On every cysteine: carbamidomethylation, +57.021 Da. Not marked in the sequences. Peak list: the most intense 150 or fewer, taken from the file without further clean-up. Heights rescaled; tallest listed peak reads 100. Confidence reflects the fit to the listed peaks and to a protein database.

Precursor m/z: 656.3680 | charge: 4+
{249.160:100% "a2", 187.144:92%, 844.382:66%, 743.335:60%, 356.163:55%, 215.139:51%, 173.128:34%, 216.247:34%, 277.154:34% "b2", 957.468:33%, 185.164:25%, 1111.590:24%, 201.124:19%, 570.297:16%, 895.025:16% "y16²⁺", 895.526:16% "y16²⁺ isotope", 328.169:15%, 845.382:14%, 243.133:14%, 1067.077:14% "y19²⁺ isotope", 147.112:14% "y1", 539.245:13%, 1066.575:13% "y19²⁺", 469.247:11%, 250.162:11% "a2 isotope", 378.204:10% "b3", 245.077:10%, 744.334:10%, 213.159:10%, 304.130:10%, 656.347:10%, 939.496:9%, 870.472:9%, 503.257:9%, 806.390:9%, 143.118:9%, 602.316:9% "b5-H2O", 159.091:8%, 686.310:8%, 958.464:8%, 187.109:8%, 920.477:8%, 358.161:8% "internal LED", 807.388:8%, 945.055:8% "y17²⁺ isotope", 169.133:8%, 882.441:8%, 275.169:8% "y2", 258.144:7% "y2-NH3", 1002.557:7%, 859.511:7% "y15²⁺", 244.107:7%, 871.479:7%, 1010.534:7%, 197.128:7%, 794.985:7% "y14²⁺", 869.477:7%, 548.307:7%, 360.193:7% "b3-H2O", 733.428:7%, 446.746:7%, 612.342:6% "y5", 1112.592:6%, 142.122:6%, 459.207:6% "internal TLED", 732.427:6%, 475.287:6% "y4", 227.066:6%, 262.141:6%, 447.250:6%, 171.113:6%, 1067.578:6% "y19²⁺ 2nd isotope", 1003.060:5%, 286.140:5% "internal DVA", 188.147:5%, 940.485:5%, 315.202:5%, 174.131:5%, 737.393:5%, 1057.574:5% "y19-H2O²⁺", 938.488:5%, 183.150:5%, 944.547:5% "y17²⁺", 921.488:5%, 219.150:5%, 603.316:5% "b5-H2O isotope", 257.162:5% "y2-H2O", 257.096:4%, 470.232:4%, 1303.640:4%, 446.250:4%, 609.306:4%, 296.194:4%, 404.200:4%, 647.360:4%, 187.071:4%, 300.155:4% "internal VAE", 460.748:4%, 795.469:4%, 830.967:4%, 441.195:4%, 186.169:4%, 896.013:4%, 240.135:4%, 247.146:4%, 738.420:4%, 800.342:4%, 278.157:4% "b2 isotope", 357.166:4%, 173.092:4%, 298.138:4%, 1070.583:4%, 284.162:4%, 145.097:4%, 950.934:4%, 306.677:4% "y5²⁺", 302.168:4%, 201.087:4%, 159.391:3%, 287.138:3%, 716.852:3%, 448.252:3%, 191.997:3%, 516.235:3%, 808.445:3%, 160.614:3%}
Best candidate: YLTLEDVAELVRPSPLTLHTVQK - 0.99
Mods: none | Molecular formula: C119H196N30O36 | Bonds covered: 11 of 22 | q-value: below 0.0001 | Protein match: Tripeptidyl-peptidase 1 (TPP1, Q0V8B6) | Residues: 79-101 | Measured neutral mass: 2621.443 Da | Order taken from the database: Y1-L2, E5-D6, L10-L18, T20-V21
Further peaks fit a co-eluting peptide: VIHDHFGIVEGLMTTVHAITATQK (4+, m/z 655.35): b2 213.159, y5 548.307, y7 732.427, b7 806.390, y8 869.477

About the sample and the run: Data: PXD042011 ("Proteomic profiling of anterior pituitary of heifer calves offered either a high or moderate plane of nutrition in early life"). The biological material was derived from Bos taurus. Conditions of this sample: material: anterior pituitary; time: 21 weeks of age. Digest: trypsin. MS/MS on Q Exactive HF, fragmentation by HCD.